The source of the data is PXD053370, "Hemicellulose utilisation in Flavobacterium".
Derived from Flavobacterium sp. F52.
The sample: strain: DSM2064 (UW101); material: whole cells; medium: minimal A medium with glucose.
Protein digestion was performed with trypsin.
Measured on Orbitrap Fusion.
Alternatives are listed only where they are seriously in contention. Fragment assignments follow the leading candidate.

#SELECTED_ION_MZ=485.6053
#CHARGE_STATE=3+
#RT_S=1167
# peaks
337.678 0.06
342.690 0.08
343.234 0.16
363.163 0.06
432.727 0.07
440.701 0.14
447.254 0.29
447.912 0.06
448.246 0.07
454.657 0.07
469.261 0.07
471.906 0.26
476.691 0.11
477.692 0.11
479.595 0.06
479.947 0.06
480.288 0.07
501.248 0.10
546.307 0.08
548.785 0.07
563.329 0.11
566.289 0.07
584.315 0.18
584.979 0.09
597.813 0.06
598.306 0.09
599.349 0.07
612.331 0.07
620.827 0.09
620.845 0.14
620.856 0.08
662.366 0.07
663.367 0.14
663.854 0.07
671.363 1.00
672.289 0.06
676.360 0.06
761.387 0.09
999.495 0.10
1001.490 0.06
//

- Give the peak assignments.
  y3 = 343.234; y4 = 480.288; y9(2+) = 563.329; y10(2+) = 620.845; y11(2+) = 671.363; y11(3+) = 447.912; b5 = 599.349; y10-17(2+) = 612.331; y11-18(2+) = 662.366; y11(3+)+i = 448.246

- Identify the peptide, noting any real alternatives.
  ITDRLQFTHPVK 99%